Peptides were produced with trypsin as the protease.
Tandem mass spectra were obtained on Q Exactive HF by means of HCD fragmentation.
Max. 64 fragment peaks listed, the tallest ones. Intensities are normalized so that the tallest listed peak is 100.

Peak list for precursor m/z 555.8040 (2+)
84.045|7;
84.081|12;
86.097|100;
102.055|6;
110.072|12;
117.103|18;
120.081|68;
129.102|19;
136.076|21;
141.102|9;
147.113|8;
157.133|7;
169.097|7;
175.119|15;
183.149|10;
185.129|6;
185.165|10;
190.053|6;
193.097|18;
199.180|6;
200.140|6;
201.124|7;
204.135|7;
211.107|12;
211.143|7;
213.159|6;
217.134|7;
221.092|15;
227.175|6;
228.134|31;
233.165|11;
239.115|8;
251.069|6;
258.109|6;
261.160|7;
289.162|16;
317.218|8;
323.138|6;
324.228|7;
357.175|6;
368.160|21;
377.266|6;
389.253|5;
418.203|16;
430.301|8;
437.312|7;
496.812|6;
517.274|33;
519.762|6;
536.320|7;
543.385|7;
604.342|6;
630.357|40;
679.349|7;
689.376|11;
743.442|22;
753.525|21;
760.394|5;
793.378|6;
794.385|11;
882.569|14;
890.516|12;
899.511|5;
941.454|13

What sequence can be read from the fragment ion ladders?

The precursor is at m/z 555.8040, its charge is 2+, and its neutral mass is 1109.593 Da.

y fragments, read from the C-terminus, starting with one water and one proton (19.018):
y1 175.119: +156.101 = R
y 289.162: +114.043 = possibly N, or G + G
y 418.203: +129.041 = E
y 517.274: +99.071 = V
y 630.357: +113.083 = L/I
y 743.442: +113.085 = L/I
y 890.516: +147.074 = F
Last y ion to whole peptide (MH+): 220.08 = a gap (could be G + Y, in either order)

b ladder (N-terminus first), start = proton (1.007):
b2 221.092: +220.085 = a gap (could be G + Y, in either order)
b3 368.160: +147.068 = F

So far the sequence reads [220.085]FLLVE[114.043]R, with masses in place of the unread parts. Mass does not tell L from I, so L stands for either.

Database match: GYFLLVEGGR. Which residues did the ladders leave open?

Gap 220.085 -> GY (220.085)
Gap 114.043 -> GG (114.043)
The peptide's calculated mass is 1109.587 Da.

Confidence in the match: strong
Fragment matches: 84.045 (immonium E-H2O) | 86.097 (immonium L/I) | 102.055 (immonium E) | 120.081 (immonium F) | 136.076 (immonium Y) | 175.119 (y1) | 185.165 (LV-CO internal) | 193.097 (a2) | 199.180 (LL-CO internal) | 213.159 (LV internal) | 221.092 (b2) | 227.175 (LL internal) | 233.165 (FL-CO internal) | 261.160 (FL internal) | 289.162 (y3) | 368.160 (b3) | 418.203 (y4) | 517.274 (y5) | 630.357 (y6) | 743.442 (y7) | 890.516 (y8)